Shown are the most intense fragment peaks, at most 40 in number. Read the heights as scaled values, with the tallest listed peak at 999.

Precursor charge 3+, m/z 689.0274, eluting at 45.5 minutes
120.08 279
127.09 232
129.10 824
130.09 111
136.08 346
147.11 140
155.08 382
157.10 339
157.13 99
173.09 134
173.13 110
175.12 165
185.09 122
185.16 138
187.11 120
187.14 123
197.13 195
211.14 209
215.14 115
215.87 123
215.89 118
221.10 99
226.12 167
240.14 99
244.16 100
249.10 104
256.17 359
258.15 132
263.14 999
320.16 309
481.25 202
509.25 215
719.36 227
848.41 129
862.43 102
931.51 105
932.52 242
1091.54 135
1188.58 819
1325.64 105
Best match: VGVLGSVQHPGSVEGASTLRD (strong)
PTMs: none
Matched intensity: 37%
Specificity: one end was not made by the enzyme
Order taken from the database: V1-G2, L4-Q8, G11-V13, G15-D21
Annotated peaks: a2 (129.10); b2 (157.10); internal-LGS-18 (240.14); b3 (256.17); internal-LGS (258.15); y10-17(2+) (509.25); y7 (719.36); y8 (848.41); y11 (1091.54); y12 (1188.58); y13 (1325.64)

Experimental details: The sample: material: conidial surface peptides (trypsin shaving); medium: potato dextrose agar. The proteins had been digested by trypsin. The instrument in this experiment was Q Exactive HF.